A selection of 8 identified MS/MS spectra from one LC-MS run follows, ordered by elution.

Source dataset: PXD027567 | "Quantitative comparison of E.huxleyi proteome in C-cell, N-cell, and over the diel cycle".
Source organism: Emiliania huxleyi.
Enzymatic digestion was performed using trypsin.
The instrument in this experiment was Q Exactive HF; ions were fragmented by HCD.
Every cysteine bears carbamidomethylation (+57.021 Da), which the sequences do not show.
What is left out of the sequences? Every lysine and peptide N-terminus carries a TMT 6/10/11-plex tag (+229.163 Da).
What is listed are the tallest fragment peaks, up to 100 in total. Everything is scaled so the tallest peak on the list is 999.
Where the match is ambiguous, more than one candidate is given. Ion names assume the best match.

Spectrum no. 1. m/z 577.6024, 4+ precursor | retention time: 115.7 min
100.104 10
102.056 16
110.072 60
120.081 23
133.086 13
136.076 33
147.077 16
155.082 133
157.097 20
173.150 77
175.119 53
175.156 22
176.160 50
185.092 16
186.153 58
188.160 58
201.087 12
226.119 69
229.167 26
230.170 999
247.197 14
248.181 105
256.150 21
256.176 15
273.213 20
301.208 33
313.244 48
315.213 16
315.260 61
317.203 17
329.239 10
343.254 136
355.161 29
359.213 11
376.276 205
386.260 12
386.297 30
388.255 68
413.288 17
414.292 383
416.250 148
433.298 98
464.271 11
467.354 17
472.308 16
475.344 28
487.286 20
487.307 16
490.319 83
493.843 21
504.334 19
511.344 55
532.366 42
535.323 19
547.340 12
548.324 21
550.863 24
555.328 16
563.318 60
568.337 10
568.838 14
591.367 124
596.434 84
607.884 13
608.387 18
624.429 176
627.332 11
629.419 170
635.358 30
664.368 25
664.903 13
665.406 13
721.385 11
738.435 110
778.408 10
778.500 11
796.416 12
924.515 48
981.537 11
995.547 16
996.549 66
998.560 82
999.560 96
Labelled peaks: E immonium at 102.056 | internal-PGA at 226.119 | tag ion at 230.170 | y4²⁺ at 315.213 | a1 at 315.260 | b1 at 343.254 | internal-PGAE at 355.161 | y1 at 376.276 | a2 at 386.297 | b2 at 414.292 | y2 at 475.344 | y5²⁺ at 493.843 | b3 at 511.344 | y3 at 532.366 | y6²⁺ at 550.863 | a4 at 596.434 | y7²⁺ at 607.884 | y7²⁺ M+1 at 608.387 | b4 at 624.429 | y4 at 629.419 | y8²⁺ at 664.903 | y8²⁺ M+1 at 665.406 | b6 at 778.500
Rank 1: LAPLPGAENNNKPGVK at M+1
Chance of being right: 0.99

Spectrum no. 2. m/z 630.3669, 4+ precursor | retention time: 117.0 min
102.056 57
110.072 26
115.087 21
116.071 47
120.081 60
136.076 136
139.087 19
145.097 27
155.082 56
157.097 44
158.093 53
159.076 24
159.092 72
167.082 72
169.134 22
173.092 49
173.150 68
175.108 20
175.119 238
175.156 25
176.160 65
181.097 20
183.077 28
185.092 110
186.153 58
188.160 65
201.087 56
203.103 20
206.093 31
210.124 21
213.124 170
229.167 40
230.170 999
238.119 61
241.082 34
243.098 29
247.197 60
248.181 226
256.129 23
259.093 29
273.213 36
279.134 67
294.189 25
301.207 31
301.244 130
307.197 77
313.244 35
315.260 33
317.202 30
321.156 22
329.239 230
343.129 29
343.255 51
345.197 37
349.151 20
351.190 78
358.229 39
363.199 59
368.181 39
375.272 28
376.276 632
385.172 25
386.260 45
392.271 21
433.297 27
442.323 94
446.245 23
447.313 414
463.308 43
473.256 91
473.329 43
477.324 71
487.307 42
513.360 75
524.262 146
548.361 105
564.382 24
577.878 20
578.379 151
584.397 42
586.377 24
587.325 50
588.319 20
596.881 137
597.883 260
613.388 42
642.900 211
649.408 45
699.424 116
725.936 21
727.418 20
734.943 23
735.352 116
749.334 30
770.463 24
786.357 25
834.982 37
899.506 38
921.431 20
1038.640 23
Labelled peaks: E immonium at 102.056 | tag ion at 230.170 | internal-PSA-H2O at 238.119 | internal-PSA at 256.129 | a1 at 301.244 | b1 at 329.239 | y1 at 376.276 | internal-EPSA at 385.172 | b2 at 442.323 | y2 at 447.313 | b3 at 513.360 | y3 at 548.361 | b7²⁺ at 578.379 | b4 at 584.397 | internal-VKE at 586.377 | b8²⁺ at 642.900 | y4 at 649.408 | b5 at 699.424 | b10-H2O²⁺ at 725.936 | b10²⁺ at 734.943 | b11²⁺ at 770.463 | b12²⁺ at 834.982 | b13²⁺ at 899.506
Rank 1: VIAADVKEPSAEEATTAK at M+1
Chance of being right: 0.99

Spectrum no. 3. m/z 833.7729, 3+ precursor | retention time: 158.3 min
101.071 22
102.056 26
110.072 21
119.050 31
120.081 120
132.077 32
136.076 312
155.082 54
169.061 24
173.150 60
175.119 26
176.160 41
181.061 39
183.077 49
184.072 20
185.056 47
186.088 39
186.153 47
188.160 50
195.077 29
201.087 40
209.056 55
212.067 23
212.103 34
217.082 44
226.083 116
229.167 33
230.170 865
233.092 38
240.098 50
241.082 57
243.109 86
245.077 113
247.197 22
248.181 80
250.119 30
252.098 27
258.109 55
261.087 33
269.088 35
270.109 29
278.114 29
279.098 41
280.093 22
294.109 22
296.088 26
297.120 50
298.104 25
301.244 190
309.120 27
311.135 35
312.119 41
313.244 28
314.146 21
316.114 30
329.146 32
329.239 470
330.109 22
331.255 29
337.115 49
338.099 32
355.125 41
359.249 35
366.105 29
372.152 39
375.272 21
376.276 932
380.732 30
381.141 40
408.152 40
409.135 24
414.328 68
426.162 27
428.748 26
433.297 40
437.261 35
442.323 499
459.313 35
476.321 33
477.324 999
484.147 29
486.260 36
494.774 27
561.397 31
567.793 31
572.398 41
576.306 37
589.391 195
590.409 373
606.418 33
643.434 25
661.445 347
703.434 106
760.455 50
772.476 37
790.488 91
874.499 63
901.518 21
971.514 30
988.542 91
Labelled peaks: Q immonium at 101.071 | E immonium at 102.056 | F immonium at 120.081 | Y immonium at 136.076 | internal-EA-H2O at 183.077 | internal-AN at 186.088 | internal-EA at 201.087 | internal-DE-CO at 217.082 | tag ion at 230.170 | internal-QE-H2O at 240.098 | internal-NQ at 243.109 | internal-DE at 245.077 | internal-NY-CO at 250.119 | internal-QE at 258.109 | internal-NY at 278.114 | internal-YD at 279.098 | internal-DEA-H2O at 298.104 | a1 at 301.244 | internal-QEA-H2O at 311.135 | internal-ANQ at 314.146 | internal-DEA at 316.114 | internal-QEA at 329.146 | b1 at 329.239 | y1-NH3 at 359.249 | internal-NQE at 372.152 | y1 at 376.276 | a2 at 414.328 | b2 at 442.323 | y2-H2O at 459.313 | y2 at 477.324 | a3 at 561.397 | y3-H2O at 572.398 | b3 at 589.391 | y3 at 590.409 | y4-H2O at 643.434 | y4 at 661.445 | b4 at 703.434 | b5 at 760.455 | y5-H2O at 772.476 | y5 at 790.488 | b6 at 874.499 | y6-NH3 at 901.518 | b7-NH3 at 971.514 | b7 at 988.542
Rank 1: VIFNGNNYDEANQEALTK at M+1
Chance of being right: 0.99

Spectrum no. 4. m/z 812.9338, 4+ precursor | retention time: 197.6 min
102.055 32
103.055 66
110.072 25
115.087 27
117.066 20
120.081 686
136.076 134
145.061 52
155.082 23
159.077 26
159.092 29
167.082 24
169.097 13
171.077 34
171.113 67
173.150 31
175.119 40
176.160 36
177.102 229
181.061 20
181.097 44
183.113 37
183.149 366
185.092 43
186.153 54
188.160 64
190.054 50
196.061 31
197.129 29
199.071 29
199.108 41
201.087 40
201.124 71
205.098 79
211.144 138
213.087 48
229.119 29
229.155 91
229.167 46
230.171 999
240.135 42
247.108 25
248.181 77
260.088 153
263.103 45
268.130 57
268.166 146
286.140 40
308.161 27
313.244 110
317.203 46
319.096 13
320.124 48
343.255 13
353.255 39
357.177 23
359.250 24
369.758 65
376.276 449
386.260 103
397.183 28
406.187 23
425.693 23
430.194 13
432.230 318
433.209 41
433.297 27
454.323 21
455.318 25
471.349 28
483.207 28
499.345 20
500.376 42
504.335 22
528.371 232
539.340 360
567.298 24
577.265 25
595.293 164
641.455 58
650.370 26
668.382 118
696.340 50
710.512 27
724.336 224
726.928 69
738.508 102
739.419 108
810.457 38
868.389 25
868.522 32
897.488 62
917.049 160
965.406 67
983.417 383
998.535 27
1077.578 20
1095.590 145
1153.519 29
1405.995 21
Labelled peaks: E immonium at 102.055 | internal-SG-CO at 117.066 | F immonium at 120.081 | Y immonium at 136.076 | internal-SG at 145.061 | internal-SA at 159.077 | internal-LG at 171.113 | internal-GF-CO at 177.102 | internal-PT-H2O at 181.097 | internal-PL-CO at 183.149 | internal-DP-CO at 185.092 | internal-PT at 199.108 | internal-AE at 201.087 | internal-DL-CO at 201.124 | internal-GF at 205.098 | internal-PL at 211.144 | internal-DP at 213.087 | internal-DL at 229.119 | tag ion at 230.171 | internal-SGD at 260.088 | internal-FD at 263.103 | internal-PLG at 268.166 | internal-GDL at 286.140 | b1 at 317.203 | internal-GFD at 320.124 | internal-PTSA at 357.177 | y1-NH3 at 359.250 | y1 at 376.276 | b2 at 432.230 | internal-DLGF at 433.209 | internal-KP at 455.318 | internal-LK at 471.349 | internal-GLK at 528.371 | y2 at 539.340 | a3 at 567.298 | b3 at 595.293 | internal-LGLK at 641.455 | y3-H2O at 650.370 | y3 at 668.382 | a4 at 696.340 | b4 at 724.336 | y9²⁺ at 726.928 | internal-PLGLK at 738.508 | y4 at 739.419 | y5 at 810.457 | b6 at 868.389 | y12²⁺ at 868.522 | y6 at 897.488 | y13²⁺ at 917.049 | b7-H2O at 965.406 | b7 at 983.417 | y7 at 998.535 | y8-H2O at 1077.578 | y8 at 1095.590 | b9 at 1153.519
Rank 1: SDYESGDLGFDPLGLKPTSAAEYK at M+1
Chance of being right: 0.99

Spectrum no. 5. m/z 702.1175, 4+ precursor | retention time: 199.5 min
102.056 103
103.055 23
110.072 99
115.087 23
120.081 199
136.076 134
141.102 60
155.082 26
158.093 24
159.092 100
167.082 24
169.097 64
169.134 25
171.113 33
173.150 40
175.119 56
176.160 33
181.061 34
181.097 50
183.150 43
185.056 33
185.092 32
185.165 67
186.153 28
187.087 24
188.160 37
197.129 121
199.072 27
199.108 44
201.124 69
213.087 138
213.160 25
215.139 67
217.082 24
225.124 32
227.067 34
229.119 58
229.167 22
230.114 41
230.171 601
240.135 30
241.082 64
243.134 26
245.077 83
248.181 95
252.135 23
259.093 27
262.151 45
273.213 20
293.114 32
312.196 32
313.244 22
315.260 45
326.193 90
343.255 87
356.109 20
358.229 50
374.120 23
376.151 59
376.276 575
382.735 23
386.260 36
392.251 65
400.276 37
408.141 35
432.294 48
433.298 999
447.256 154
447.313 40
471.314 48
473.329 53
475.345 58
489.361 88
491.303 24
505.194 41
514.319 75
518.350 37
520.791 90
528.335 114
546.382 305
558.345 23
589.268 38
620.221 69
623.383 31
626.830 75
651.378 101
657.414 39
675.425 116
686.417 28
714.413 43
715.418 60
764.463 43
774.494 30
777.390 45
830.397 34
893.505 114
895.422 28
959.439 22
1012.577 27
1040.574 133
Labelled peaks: E immonium at 102.056 | H immonium at 110.072 | F immonium at 120.081 | Y immonium at 136.076 | internal-IG at 171.113 | internal-PD-CO at 185.092 | internal-LV-CO at 185.165 | internal-VE-CO at 201.124 | internal-PD at 213.087 | internal-LV at 213.160 | internal-IE-CO at 215.139 | internal-ED-CO at 217.082 | internal-IE-H2O at 225.124 | internal-ED-H2O at 227.067 | internal-VE at 229.119 | tag ion at 230.171 | internal-EE-H2O at 241.082 | internal-IE at 243.134 | internal-ED at 245.077 | internal-EE at 259.093 | internal-YE at 293.114 | a1 at 315.260 | b4²⁺ at 326.193 | b1 at 343.255 | internal-EDE-H2O at 356.109 | internal-EDE at 374.120 | internal-PDY at 376.151 | y1 at 376.276 | b5²⁺ at 382.735 | b2 at 400.276 | internal-DYE at 408.141 | y2 at 433.298 | b6²⁺ at 447.256 | internal-PDYE at 505.194 | b3 at 514.319 | b7²⁺ at 520.791 | y3 at 546.382 | internal-PDYED at 620.221 | a4 at 623.383 | b9²⁺ at 626.830 | b4 at 651.378 | y4-H2O at 657.414 | y4 at 675.425 | b5 at 764.463 | y5 at 774.494 | b12²⁺ at 830.397 | b6 at 893.505 | b14²⁺ at 959.439 | a7 at 1012.577 | b7 at 1040.574
Rank 1: IGNHIEFPDYEDEELVEIGK at M+1
Chance of being right: 0.99

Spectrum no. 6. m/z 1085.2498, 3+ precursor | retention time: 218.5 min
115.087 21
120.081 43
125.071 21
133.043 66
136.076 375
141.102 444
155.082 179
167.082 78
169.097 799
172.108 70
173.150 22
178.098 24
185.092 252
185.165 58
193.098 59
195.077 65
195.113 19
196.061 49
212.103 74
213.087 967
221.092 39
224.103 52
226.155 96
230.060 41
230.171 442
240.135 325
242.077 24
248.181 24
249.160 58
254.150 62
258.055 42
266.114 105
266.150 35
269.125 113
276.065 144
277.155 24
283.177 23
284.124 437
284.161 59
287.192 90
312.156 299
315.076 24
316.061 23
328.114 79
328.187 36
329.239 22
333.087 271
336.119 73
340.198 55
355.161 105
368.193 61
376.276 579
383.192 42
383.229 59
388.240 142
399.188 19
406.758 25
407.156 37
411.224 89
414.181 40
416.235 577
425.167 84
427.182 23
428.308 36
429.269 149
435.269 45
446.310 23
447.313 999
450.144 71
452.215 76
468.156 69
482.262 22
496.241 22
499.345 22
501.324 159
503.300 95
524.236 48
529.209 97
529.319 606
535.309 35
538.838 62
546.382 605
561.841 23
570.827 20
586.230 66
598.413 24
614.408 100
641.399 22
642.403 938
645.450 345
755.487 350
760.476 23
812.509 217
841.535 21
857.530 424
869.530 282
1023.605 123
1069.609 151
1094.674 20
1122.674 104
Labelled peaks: C(cam) immonium at 133.043 | Y immonium at 136.076 | internal-PA-CO at 141.102 | internal-GP at 155.082 | internal-PA at 169.097 | internal-DP-CO at 185.092 | internal-GY-CO at 193.098 | internal-GGP at 212.103 | internal-DP at 213.087 | internal-GY at 221.092 | tag ion at 230.171 | internal-PAA at 240.135 | internal-YL-CO at 249.160 | internal-PGV at 254.150 | internal-GGPG at 269.125 | internal-CD at 276.065 | internal-YL at 277.155 | internal-DPA at 284.124 | b1 at 287.192 | internal-VDP at 312.156 | internal-DPD at 328.114 | internal-LVD at 328.187 | internal-CDG at 333.087 | internal-DGY at 336.119 | internal-DPAA at 355.161 | y1 at 376.276 | internal-VDPA at 383.192 | a2 at 388.240 | internal-PDVV at 411.224 | internal-PGVC at 414.181 | b2 at 416.235 | internal-PDPD at 425.167 | internal-DPDV at 427.182 | y6²⁺ at 429.269 | y2 at 447.313 | internal-PAAPD at 452.215 | internal-PDVVA at 482.262 | a3 at 501.324 | internal-PDPDV at 524.236 | internal-PGVCD at 529.209 | b3 at 529.319 | y8²⁺ at 535.309 | y3 at 546.382 | y9²⁺ at 570.827 | internal-PGVCDG at 586.230 | a4 at 614.408 | b4 at 642.403 | y4 at 645.450 | b5 at 755.487 | y5 at 760.476 | b6 at 812.509 | a7 at 841.535 | y6 at 857.530 | b7 at 869.530 | b9 at 1023.605 | y8 at 1069.609 | a10 at 1094.674 | b10 at 1122.674
Rank 1: GEILIGGPGVCDGYLVDPAAPDPDVVAK at M+1
Chance of being right: 0.99

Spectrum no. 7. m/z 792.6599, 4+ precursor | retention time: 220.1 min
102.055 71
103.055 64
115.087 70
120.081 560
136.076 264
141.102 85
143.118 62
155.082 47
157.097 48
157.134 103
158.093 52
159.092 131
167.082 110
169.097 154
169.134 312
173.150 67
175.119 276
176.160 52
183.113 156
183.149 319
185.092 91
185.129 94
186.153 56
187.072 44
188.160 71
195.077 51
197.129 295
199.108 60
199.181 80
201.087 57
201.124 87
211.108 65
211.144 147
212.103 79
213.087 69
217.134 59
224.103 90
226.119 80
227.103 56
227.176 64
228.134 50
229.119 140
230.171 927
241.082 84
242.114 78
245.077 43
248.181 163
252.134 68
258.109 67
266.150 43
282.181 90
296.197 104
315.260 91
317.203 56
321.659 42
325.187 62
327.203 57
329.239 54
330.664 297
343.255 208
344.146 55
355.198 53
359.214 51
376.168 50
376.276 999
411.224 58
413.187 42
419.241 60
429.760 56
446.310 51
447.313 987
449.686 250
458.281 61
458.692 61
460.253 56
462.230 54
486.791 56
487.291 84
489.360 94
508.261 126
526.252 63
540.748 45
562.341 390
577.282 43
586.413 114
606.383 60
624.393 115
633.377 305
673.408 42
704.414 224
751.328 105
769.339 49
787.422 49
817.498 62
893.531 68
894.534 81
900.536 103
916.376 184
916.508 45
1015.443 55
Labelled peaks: E immonium at 102.055 | Y immonium at 136.076 | internal-PSG-H2O at 224.103 | tag ion at 230.171 | internal-PSG at 242.114 | internal-AAD at 258.109 | internal-PIA at 282.181 | internal-NPI at 325.187 | internal-PSGL at 355.198 | y1 at 376.276 | internal-PIAE at 411.224 | y2 at 447.313 | b2 at 508.261 | internal-PIAED at 526.252 | y3 at 562.341 | y4 at 633.377 | y5 at 704.414 | b4-H2O at 751.328 | b4 at 769.339 | y6 at 817.498 | b5 at 916.376 | b6 at 1015.443
Rank 1: YDCTM[+15.9949]VEVNPIAEDPSGLLLAADAK at M+1
Chance of being right: 0.90

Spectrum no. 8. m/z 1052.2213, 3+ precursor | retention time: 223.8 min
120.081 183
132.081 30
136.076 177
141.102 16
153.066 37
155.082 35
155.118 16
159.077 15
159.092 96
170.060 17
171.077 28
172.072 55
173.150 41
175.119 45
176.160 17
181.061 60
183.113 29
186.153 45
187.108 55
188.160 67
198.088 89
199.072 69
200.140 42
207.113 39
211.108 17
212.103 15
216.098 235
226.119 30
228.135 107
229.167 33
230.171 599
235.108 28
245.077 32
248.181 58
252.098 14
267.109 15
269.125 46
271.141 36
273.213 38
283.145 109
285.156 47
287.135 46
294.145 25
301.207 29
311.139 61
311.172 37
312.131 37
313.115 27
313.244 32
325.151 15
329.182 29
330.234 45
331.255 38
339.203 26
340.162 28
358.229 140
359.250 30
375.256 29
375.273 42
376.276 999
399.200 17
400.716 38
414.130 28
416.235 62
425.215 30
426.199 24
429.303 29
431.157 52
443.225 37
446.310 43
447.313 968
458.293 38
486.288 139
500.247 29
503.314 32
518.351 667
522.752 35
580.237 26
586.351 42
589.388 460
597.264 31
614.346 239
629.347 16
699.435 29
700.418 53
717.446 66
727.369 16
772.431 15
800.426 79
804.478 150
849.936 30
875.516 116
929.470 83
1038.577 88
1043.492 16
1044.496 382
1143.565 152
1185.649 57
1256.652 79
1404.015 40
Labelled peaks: F immonium at 120.081 | Y immonium at 136.076 | internal-AS at 159.077 | W immonium at 159.092 | internal-NG at 172.072 | internal-NT-H2O at 198.088 | internal-IN-CO at 200.140 | internal-YA-CO at 207.113 | internal-NT at 216.098 | internal-IN at 228.135 | tag ion at 230.171 | internal-YA at 235.108 | internal-ED at 245.077 | internal-ASQ-H2O at 269.125 | internal-NGV at 271.141 | internal-FY-CO at 283.145 | internal-LNG at 285.156 | internal-ASQ at 287.135 | internal-FY at 311.139 | internal-INT-H2O at 311.172 | internal-INT at 329.182 | a1 at 330.234 | b1 at 358.229 | y1-NH3 at 359.250 | y1 at 376.276 | internal-NLNG at 399.200 | y2-H2O at 429.303 | internal-WED at 431.157 | internal-INTN at 443.225 | y2 at 447.313 | a2 at 458.293 | b2 at 486.288 | y3 at 518.351 | a3 at 586.351 | y4 at 589.388 | b3 at 614.346 | y5-NH3 at 700.418 | y5 at 717.446 | a4 at 772.431 | b4 at 800.426 | y6 at 804.478 | y7 at 875.516 | b5 at 929.470 | y8 at 1038.577 | b6 at 1044.496 | b7 at 1143.565 | y9 at 1185.649 | b8 at 1256.652
Rank 1: QQQWEDVINTNLNGVFYASQAAAK at M+1
Chance of being right: 0.98